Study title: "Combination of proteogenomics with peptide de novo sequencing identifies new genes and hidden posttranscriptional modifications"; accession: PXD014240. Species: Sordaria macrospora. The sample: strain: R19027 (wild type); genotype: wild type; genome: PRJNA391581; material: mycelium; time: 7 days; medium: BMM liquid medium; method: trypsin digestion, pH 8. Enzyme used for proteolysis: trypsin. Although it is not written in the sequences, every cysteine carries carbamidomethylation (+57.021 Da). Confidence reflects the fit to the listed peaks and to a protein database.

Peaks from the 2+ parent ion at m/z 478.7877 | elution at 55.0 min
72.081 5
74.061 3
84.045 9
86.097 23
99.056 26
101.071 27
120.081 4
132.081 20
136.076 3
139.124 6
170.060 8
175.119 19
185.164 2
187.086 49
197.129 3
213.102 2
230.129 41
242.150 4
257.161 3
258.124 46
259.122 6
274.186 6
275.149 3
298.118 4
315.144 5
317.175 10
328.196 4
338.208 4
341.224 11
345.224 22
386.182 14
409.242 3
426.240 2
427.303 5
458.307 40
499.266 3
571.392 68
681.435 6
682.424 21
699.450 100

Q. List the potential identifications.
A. AWQLIAVR (confident)

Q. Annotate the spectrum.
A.
V immonium	72.081
Q-NH3 immonium	84.045
L/I immonium	86.097
Q immonium	101.071
y(1)	175.119
a(2)	230.129
internal QL	242.150
y(2)-NH3	257.161
b(2)	258.124
y(2)	274.186
internal WQ	315.144
y(3)-NH3	328.196
y(3)	345.224
b(3)	386.182
y(4)	458.307
b(4)	499.266
y(5)	571.392
y(6)-NH3	682.424
y(6)	699.450

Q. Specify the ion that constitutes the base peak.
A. m/z 699.450 represents y(6), namely the last 6 residues (QLIAVR), charge 1+.

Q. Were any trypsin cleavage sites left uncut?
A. Missed cleavages: none.

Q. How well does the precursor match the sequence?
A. The deviation from the calculated m/z of 478.7874 is +0.5 ppm.

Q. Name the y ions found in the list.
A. y1, y2, y3, y4, y5 and y6.